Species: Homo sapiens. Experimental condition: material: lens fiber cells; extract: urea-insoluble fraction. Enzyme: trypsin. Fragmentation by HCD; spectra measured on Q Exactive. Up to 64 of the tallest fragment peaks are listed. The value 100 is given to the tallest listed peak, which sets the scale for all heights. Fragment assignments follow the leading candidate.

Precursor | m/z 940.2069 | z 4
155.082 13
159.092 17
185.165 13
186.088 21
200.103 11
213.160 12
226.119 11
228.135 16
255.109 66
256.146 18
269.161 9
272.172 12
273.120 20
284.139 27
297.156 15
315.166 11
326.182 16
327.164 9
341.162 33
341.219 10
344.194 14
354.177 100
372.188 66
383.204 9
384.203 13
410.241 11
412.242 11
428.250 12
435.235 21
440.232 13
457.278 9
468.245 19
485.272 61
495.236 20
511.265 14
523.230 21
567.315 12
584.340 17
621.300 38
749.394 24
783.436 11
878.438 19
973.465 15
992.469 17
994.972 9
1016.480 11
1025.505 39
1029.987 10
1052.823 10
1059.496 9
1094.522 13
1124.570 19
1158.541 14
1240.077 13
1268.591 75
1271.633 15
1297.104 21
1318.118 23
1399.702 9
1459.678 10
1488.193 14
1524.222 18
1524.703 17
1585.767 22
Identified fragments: 272.172 [y2 +PR], 435.235 [y3 +Y], 621.300 [y5 +GE], 749.394 [y6 +K], 878.438 [y7 +E], 1025.505 [y8 +F], 1124.570 [y9 +V], 1271.633 [y10 +F], 1399.702 [y11 +Q], 1585.767 [y13 +GE], 1029.987 [y17(2+)], 1158.541 [y19(2+) +EQ], 1240.077 [y20(2+) +Y], 1268.591 [y21(2+) +G], 1318.118 [y22(2+) +V], 1459.678 [y24(2+) +PW], 973.465 [y24(3+)], 1488.193 [y25(2+) +G], 992.469 [y25(3+)], 186.088 [b2 +[+57.0215]-AG], 273.120 [b3 +S], 372.188 [b4 +V], 485.272 [b5 +L], 584.340 [b6 +V], 783.436 [b8 +QA], 255.109 [b3-H2O], 354.177 [b4-H2O], 344.194 [a4], 457.278 [a5], 155.082 [GP internal], 185.165 [VL-CO internal], 200.103 [QA internal], 213.160 [VL internal], 226.119 [AGP internal], 228.135 [VQ internal], 256.146 [PW-CO internal], 284.139 [PW internal], 297.156 [KGE-H2O internal], 315.166 [KGE internal], 341.162 [GPW internal], 341.219 [LVQ internal], 440.232 [GPWV internal], 159.092 [imm. W]
Best match: [+57.0215]-AGSVLVQAGPWVGYEQANC[+57.0215]KGEQFVFEKGEYPR
Conf.: 0.70
Runners-up: none found